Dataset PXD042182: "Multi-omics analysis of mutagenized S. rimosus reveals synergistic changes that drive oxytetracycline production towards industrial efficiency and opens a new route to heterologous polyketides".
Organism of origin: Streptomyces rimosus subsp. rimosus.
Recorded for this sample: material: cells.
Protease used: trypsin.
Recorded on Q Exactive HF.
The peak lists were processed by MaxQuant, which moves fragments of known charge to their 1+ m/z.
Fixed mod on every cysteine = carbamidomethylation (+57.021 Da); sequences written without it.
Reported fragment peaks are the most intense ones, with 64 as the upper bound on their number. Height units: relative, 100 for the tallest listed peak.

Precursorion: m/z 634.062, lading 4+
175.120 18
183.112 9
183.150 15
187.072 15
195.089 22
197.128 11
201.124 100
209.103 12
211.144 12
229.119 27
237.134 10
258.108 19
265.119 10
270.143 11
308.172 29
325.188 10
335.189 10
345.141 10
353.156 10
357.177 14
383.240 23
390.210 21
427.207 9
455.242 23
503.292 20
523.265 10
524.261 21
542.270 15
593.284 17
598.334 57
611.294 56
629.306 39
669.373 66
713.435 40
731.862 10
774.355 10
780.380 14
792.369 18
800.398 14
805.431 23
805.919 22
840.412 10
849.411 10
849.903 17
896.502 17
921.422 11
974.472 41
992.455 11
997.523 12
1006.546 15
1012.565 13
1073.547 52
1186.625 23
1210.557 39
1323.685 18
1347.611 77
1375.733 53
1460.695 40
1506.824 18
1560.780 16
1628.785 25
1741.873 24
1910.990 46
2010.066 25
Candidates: {"HGLFSSYEAFAHIVSSMASQHVK": "near certain"}
Calculated mass: 2532.2220 Da
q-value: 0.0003
Source protein: Probable phosphoketolase (xfp, A0ABY3YVD1)
Position in protein: 479-501
Peaks accounted for: 195.089: b2 | 209.103: AH internal | 237.134: HV internal | 308.172: b3 | 335.189: y6 2+ | 353.156: SQH internal | 383.240: y3 | 427.207: AFAH internal | 455.242: b4 | 524.261: b5-H2O | 542.270: b5 | 598.334: y5 | 611.294: b6-H2O | 629.306: b6 | 669.373: y6 | 774.355: b7-H2O | 780.380: b14 2+ | 792.369: b7 | 800.398: y7 | 921.422: b8 | 974.472: y9 | 992.455: b9 | 1073.547: y10 | 1186.625: y11 | 1210.557: b11 | 1323.685: y12 | 1347.611: b12 | 1460.695: b13 | 1628.785: b15-H2O | 1741.873: y16